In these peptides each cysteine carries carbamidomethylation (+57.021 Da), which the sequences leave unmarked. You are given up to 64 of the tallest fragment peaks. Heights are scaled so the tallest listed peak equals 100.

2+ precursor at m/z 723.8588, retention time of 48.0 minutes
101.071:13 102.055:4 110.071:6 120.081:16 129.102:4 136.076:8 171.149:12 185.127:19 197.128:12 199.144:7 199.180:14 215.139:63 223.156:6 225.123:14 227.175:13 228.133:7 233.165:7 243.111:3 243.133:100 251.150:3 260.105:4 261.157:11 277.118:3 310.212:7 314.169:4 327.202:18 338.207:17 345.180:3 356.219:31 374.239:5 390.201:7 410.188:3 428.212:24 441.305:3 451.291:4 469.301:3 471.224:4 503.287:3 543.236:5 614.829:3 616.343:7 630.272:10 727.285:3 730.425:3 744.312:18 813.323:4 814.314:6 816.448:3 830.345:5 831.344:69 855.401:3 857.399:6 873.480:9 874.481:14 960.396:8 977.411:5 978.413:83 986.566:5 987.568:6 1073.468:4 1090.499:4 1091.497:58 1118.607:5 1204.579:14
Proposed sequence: ELILFSNSDNER[Label:13C(6)15N(4)]
Match probability: 0.99
PTMs: a heavy SILAC label on R12
Chemical formula: C55[13C]6H97N13[15N]4O23
Monoisotopic mass: 1445.7026 Da
Mass error: +0.3 ppm
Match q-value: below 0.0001
Measured neutral mass: 1445.703 Da
Stretches of unproven order: E1-L2
Peak annotations: y1 185.127, y2 314.169, y3 428.212, y4 543.236, y5 630.272, y6 744.312, y7 831.344, y8 978.413, y9 1091.497, y10 1204.579, b2 243.133, b3 356.219, b4 469.301, y6-NH3 727.285, y7-NH3 814.314, y8-H2O 960.396, b2-H2O 225.123, b3-H2O 338.207, b4-H2O 451.291, a1 102.055, a2 215.139, a4 441.305, int. LI-CO 199.180, int. LI 227.175, int. LF-CO 233.165, int. LF 261.157, imm F 120.081

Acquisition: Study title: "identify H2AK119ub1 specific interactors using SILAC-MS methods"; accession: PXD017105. Species: Homo sapiens. Sample details: strain: HEK293T; material: nuclear extract pull-down; extract: mononucleosome pull-down, in-gel digest; bait: H2AK119ub1 mononucleosome and unmodified H2A mononucleosome mixed. Proteins were cut into peptides with trypsin. Instrument: Q Exactive; fragmentation: HCD.